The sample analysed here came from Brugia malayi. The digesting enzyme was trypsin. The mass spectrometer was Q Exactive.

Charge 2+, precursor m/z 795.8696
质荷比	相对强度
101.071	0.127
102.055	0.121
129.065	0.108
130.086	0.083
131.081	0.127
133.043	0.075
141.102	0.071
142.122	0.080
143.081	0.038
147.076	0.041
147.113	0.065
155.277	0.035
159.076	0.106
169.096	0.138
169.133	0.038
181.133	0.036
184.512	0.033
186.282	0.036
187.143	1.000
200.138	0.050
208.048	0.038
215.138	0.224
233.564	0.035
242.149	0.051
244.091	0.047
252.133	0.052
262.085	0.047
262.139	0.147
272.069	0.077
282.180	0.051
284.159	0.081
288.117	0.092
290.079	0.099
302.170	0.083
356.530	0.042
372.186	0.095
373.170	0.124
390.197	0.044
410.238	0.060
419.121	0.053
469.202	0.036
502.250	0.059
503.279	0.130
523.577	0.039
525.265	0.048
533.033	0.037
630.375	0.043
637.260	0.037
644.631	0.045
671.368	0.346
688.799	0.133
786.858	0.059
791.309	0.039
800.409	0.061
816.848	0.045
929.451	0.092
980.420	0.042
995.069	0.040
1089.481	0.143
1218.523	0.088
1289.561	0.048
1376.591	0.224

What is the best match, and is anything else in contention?
TISAEC[Carbamidomethyl]EEPALQDK - high

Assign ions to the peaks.
Imm-Q (101.071), Imm-E (102.055), y1-NH3 (130.086), int. SA-CO (131.081), Imm-C(cam) (133.043), int. PA-CO (141.102), y1 (147.113), int. SA (159.076), int. PA (169.096), a2 (187.143), b2 (215.138), int. LQ (242.149), int. QD (244.091), int. EC[Carbamidomethyl]-CO (262.085), y2 (262.139), int. EC[Carbamidomethyl]-H2O (272.069), int. PAL (282.180), b3-H2O (284.159), int. SAE (288.117), int. EC[Carbamidomethyl] (290.079), b3 (302.170), y3-H2O (372.186), y3-NH3 (373.170), y3 (390.197), int. PALQ (410.238), int. EC[Carbamidomethyl]E (419.121), b5 (502.250), y4 (503.279), int. PALQD (525.265), y6 (671.368), y12++ (688.799), parent-H2O++ (786.858), y7 (800.409), y8 (929.451), y9 (1089.481), y10 (1218.523), y11 (1289.561), y12 (1376.591)

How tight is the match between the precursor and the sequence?
Expected m/z 795.8694; deviation +0.2 ppm.